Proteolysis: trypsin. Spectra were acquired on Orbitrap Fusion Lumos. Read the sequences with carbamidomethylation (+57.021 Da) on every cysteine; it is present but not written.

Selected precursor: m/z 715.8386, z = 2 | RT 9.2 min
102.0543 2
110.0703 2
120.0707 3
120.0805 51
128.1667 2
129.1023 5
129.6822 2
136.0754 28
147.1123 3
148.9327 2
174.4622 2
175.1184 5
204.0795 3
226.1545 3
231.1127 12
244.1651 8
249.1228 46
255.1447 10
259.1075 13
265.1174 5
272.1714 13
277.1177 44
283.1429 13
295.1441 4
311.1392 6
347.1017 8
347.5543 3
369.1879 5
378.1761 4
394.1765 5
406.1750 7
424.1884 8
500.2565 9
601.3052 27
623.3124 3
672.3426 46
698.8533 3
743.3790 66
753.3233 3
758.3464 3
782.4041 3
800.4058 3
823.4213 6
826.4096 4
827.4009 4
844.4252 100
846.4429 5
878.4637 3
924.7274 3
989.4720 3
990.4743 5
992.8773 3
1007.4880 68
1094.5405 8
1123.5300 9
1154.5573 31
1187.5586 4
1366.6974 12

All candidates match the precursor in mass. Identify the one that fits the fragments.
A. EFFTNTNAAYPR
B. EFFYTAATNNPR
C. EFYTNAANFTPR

Answer: B, EFFYTAATNNPR. Ion types: b and y; matched: 6 for A, 11 for B and 4 for C.

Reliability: almost certain
Fragment assignments: a1 at 102.05; F immonium at 120.08; Y immonium at 136.08; y1 at 175.12; a2 at 249.12; y2-NH3 at 255.14; b2-H2O at 259.11; internal YT at 265.12; y2 at 272.17; b2 at 277.12; internal FY-CO at 283.14; internal FF at 295.14; internal FY at 311.14; y3-NH3 at 369.19; b3-H2O at 406.18; b3 at 424.19; y4 at 500.26; y5 at 601.31; y6 at 672.34; y7 at 743.38; y8-H2O at 826.41; y8-NH3 at 827.40; y8 at 844.43; y9-H2O at 989.47; y9 at 1007.49; y10 at 1154.56